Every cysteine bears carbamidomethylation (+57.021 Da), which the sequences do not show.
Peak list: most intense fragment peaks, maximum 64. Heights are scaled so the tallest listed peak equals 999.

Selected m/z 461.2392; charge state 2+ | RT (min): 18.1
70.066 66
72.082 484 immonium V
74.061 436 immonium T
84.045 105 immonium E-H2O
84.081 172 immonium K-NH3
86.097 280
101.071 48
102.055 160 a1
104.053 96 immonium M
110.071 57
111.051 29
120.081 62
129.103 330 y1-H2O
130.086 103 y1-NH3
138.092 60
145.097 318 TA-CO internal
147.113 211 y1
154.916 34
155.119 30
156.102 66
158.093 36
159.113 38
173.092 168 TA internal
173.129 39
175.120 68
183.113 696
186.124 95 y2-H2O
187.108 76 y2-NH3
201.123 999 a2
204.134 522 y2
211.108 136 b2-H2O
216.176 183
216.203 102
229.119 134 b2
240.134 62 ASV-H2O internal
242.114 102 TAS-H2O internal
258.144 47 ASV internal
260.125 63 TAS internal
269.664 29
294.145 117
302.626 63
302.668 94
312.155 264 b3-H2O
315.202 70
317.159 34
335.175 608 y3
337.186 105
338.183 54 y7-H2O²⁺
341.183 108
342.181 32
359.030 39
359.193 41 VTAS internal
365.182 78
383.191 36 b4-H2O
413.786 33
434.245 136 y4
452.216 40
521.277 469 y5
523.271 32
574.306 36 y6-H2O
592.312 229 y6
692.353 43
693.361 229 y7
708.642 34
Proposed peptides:
* EVTASVMGK: 99%
PTMs: none | Error: +0.1 ppm | Explained intensity: 71% | From protein: 60S ribosomal protein L7a (EmuJ_000887400, A0A068YD67) | Precursor neutral mass: 920.464 Da | Residues the ladder does not order: E1-V2

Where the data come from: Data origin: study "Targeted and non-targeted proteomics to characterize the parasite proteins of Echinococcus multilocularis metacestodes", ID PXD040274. The sample originates from Echinococcus multilocularis. Experimental condition: material: metacestode vesicle tissue; method: nanoLC C18, Q Exactive, data-dependent label-free. The digesting enzyme was trypsin. MS2 fragmentation method: HCD.